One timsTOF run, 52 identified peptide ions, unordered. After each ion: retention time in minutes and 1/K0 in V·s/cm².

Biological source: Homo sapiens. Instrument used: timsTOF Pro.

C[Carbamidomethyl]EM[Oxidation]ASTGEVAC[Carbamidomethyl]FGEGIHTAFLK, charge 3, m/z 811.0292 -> 1/K0 1.045, RT 66.9 min
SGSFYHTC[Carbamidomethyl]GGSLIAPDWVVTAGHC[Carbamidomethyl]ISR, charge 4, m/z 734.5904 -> 1/K0 0.977, RT 71.0 min
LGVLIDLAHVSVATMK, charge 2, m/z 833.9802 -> 1/K0 1.153, RT 81.5 min
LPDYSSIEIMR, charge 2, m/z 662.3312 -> 1/K0 0.960, RT 65.6 min
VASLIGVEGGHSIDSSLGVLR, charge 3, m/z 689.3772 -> 1/K0 0.989, RT 70.9 min
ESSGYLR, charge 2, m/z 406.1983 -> 1/K0 0.768, RT 17.1 min
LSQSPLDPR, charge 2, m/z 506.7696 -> 1/K0 0.856, RT 37.7 min
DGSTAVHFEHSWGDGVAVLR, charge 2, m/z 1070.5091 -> 1/K0 1.192, RT 60.8 min
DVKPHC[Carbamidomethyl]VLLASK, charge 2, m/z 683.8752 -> 1/K0 0.990, RT 29.9 min
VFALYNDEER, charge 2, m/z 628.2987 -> 1/K0 0.957, RT 47.3 min
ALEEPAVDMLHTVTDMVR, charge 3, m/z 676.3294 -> 1/K0 0.861, RT 89.3 min
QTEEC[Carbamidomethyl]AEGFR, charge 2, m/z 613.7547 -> 1/K0 0.896, RT 24.3 min
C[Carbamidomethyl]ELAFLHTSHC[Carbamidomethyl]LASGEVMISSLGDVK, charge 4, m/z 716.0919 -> 1/K0 0.980, RT 77.8 min
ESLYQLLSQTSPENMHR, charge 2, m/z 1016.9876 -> 1/K0 1.227, RT 72.6 min
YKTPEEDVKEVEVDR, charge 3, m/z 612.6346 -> 1/K0 0.853, RT 37.2 min
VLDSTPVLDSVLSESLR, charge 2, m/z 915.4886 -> 1/K0 1.122, RT 89.7 min
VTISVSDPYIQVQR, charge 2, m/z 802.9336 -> 1/K0 1.057, RT 63.4 min
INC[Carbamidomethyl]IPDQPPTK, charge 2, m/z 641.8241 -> 1/K0 0.925, RT 36.0 min
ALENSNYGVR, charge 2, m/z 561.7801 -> 1/K0 0.888, RT 27.5 min
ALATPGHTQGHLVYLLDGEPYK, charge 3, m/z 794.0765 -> 1/K0 0.970, RT 58.2 min
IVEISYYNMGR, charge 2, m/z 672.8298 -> 1/K0 0.966, RT 55.7 min
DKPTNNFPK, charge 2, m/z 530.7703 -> 1/K0 0.860, RT 18.0 min
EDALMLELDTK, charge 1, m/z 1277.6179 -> 1/K0 1.352, RT 64.6 min
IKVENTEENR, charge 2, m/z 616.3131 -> 1/K0 0.930, RT 15.1 min
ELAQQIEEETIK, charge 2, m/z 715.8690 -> 1/K0 0.991, RT 53.6 min
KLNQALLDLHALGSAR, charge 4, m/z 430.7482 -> 1/K0 0.773, RT 55.3 min
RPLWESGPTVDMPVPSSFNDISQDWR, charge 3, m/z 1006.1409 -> 1/K0 1.007, RT 90.3 min
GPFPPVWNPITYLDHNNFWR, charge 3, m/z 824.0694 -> 1/K0 0.959, RT 103.3 min
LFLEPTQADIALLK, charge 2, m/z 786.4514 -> 1/K0 1.060, RT 85.6 min
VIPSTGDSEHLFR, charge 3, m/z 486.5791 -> 1/K0 0.798, RT 44.0 min
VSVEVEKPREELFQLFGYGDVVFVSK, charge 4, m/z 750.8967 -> 1/K0 0.877, RT 93.2 min
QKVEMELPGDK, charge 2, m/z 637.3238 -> 1/K0 0.917, RT 34.1 min
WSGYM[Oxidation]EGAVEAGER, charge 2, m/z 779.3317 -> 1/K0 1.000, RT 39.1 min
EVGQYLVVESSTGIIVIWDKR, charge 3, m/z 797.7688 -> 1/K0 1.053, RT 86.6 min
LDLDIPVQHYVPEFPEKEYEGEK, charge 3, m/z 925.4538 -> 1/K0 1.010, RT 76.3 min
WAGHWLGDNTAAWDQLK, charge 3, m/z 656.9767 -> 1/K0 0.856, RT 69.6 min
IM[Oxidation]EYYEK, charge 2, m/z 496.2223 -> 1/K0 0.853, RT 24.5 min
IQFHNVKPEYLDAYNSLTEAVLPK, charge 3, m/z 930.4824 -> 1/K0 1.049, RT 79.0 min
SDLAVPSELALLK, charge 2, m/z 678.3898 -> 1/K0 0.986, RT 78.4 min
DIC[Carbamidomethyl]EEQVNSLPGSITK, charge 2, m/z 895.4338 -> 1/K0 1.090, RT 56.2 min
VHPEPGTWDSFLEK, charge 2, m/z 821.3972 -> 1/K0 1.050, RT 58.2 min
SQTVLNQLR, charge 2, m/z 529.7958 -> 1/K0 0.868, RT 37.5 min
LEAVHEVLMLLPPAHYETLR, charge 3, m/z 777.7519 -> 1/K0 0.958, RT 82.5 min
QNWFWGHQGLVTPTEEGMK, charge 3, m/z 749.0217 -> 1/K0 0.921, RT 68.0 min
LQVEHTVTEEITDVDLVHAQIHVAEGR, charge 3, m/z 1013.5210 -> 1/K0 1.122, RT 69.6 min
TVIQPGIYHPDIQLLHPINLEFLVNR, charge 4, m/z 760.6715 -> 1/K0 0.997, RT 96.5 min
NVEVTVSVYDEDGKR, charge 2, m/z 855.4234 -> 1/K0 1.100, RT 41.6 min
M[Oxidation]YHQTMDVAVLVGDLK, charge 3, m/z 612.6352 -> 1/K0 0.904, RT 70.1 min
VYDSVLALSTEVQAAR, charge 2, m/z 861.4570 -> 1/K0 1.187, RT 71.2 min
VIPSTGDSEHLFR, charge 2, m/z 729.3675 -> 1/K0 1.042, RT 43.9 min
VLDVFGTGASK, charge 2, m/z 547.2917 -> 1/K0 0.860, RT 50.5 min
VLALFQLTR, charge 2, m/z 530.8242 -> 1/K0 0.877, RT 74.6 min